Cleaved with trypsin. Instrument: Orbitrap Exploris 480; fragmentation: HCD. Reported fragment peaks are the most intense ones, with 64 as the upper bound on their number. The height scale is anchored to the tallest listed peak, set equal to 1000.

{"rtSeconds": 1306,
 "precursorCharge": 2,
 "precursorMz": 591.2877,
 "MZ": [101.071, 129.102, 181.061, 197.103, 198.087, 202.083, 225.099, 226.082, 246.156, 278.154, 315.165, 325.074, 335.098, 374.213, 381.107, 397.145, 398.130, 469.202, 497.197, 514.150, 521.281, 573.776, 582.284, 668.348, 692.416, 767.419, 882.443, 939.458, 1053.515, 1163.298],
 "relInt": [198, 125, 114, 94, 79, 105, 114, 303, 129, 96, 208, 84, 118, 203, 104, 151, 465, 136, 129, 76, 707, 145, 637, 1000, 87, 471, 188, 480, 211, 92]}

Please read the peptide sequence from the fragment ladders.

The precursor is at m/z 591.2877, its charge is 2+, and its neutral mass is 1180.561 Da.

y-ion ladder, read starting at the C-terminus, from H2O plus a proton (19.018):
y2 246.156: +227.138 = possibly A + R, or L/I + N, or Q + V
y3 374.213: +128.057 = Q
y4 521.281: +147.068 = F
y5 668.348: +147.067 = F
y6 767.419: +99.071 = V
y7 882.443: +115.024 = D
y8 939.458: +57.015 = G
y9 1053.515: +114.057 = N
Going from the last y ion to the whole peptide (MH+): 128.05 = Q

That gives QNGDVFFQ[227.138]; these steps do not settle the rest.

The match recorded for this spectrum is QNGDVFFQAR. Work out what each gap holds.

AR accounts for the 227.138 gap (calc. 227.138).
Total: 1180.563 Da calculated, 1180.561 Da from the precursor.

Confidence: confident
Identified fragments: 101.071 is a1, 225.099 is b2-18, 226.082 is b2-17, 246.156 is y2, 374.213 is y3, 397.145 is b4-18, 398.130 is b4-17, 497.197 is b5-17, 521.281 is y4, 582.284 is precursor-18(2+), 668.348 is y5, 767.419 is y6, 882.443 is y7, 939.458 is y8, 1053.515 is y9